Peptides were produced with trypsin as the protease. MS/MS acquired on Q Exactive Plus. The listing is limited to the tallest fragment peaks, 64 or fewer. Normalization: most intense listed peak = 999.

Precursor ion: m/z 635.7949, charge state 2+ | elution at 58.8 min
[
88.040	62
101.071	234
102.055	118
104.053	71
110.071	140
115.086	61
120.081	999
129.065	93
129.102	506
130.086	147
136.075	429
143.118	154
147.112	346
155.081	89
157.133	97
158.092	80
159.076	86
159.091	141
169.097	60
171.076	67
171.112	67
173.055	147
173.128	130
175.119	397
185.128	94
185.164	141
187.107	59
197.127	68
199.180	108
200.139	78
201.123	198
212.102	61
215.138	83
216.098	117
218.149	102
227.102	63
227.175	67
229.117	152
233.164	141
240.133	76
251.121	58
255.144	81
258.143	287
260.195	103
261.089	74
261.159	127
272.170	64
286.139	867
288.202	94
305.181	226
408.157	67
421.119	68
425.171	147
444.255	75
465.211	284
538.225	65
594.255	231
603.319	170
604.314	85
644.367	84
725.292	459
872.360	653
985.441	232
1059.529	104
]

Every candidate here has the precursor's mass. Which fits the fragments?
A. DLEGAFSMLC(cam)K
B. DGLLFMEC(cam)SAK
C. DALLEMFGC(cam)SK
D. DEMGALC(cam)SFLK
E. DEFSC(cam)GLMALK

Final answer: B, DGLLFMEC(cam)SAK.

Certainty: 0.99
Interpreted peaks:
| m/z | ion |
|---|---|
| 88.04 | a_1 |
| 102.06 | imm. E |
| 104.05 | imm. M |
| 120.08 | imm. F |
| 129.10 | y_1-H2O |
| 130.09 | y_1-NH3 |
| 143.12 | int(GL-CO) |
| 147.11 | y_1 |
| 159.08 | int(SA) |
| 171.11 | int(GL) |
| 173.06 | b_2 |
| 199.18 | int(LL-CO) |
| 200.14 | y_2-H2O |
| 201.12 | y_2-NH3 |
| 218.15 | y_2 |
| 227.18 | int(LL) |
| 233.16 | int(LF-CO) |
| 258.14 | a_3 |
| 261.09 | int(ME) |
| 261.16 | int(LF) |
| 286.14 | b_3 |
| 305.18 | y_3 |
| 408.16 | int(FME) |
| 421.12 | int(MEC(cam)) |
| 465.21 | y_4 |
| 594.26 | y_5 |
| 725.29 | y_6 |
| 872.36 | y_7 |
| 985.44 | y_8 |